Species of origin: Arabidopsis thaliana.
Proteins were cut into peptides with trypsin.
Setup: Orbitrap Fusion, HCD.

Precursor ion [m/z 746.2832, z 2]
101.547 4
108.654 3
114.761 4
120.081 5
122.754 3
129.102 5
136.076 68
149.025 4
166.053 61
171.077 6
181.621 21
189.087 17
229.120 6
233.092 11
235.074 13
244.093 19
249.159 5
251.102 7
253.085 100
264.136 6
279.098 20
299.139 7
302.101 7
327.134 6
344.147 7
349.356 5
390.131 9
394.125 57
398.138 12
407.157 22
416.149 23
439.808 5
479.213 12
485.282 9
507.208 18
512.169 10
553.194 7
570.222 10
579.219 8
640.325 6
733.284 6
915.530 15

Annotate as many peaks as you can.
- 166.053: y1
- 253.085: y2
- 416.149: y3
- 579.219: y4
- 279.098: b2
- 394.125: b3
- 507.208: b4
- 189.087: y2-CH4SO
- 235.074: y2-H2O
- 398.138: y3-H2O
- 251.102: a2
- 479.213: a4
- 229.120: internal-DL
- 244.093: internal-DQ
- 299.139: internal-YY-CO
- 327.134: internal-YY
- 344.147: internal-DDL
- 407.157: internal-YDQ
- 570.222: internal-YDQY
- 136.076: imm(Y)

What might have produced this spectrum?
YDDLYDQYYSM[Oxidation]
Certainty: 99%
Lower-ranked matches: none in contention